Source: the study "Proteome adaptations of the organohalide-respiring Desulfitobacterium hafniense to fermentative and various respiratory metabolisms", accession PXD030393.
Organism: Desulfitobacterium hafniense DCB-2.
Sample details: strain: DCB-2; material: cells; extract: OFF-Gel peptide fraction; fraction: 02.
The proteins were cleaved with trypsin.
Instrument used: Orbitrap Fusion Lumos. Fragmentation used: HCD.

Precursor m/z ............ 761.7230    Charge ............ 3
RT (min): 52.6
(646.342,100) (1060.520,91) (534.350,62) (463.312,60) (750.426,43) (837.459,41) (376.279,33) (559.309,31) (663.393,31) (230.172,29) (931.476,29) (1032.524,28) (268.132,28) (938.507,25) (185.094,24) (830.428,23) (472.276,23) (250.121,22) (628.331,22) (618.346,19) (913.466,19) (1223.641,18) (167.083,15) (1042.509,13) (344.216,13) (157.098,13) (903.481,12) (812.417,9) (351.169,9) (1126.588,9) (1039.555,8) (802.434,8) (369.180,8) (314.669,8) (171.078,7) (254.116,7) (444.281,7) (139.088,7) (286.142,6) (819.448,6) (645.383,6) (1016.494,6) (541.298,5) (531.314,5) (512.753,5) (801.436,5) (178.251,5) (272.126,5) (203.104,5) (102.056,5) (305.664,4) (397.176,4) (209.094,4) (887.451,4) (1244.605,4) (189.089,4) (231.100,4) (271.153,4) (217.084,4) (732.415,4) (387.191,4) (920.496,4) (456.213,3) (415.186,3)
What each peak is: y1 +K[TMT6plex] at 376.279, y2 +S at 463.312, y3 +A at 534.350, y4 +E at 663.393, y5 +S at 750.426, y6 +S at 837.459, y7 +T at 938.507, y8 +T at 1039.555, y9 +S at 1126.588, y10 +P at 1223.641, b1 +[TMT6plex]-N at 344.216, b2 +Q at 472.276, b3 +S at 559.309, b4 +S at 646.342, b6 +PS at 830.428, b7 +T at 931.476, b8 +E at 1060.520, b10 +PS at 1244.605, y4-H2O at 645.383, y5-H2O at 732.415, y6-H2O at 819.448, y7-H2O at 920.496, b3-H2O at 541.298, b4-H2O at 628.331, b6-H2O at 812.417, b7-H2O at 913.466, b8-H2O at 1042.509, a2 at 444.281, a3 at 531.314, a4 at 618.346, a6 at 802.434, a7 at 903.481, a8 at 1032.524, SP-CO internal at 157.098, SP-H2O internal at 167.083, ST-H2O internal at 171.078, SP internal at 185.094, ST internal at 189.089, TT internal at 203.104, SE internal at 217.084, TE internal at 231.100, SSP-H2O internal at 254.116, PST-H2O internal at 268.132, SSP internal at 272.126, PST internal at 286.142, PSTT internal at 387.191, PSTE internal at 415.186, immonium E at 102.056, intact tag at 230.172
Best hit: [TMT6plex]-NQSSPSTEPSTTSSEASK[TMT6plex] - 99%
Monoisotopic mass: 2282.1280 Da | Precursor mass error: +8.4 ppm | Matched intensity: 91% | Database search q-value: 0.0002 | From protein: Inner-membrane translocator (Dhaf_2257, B8FSS7) | Taxon: Desulfitobacterium hafniense | Neutral mass: 2282.147 Da | Order not shown by the fragments: P5-S6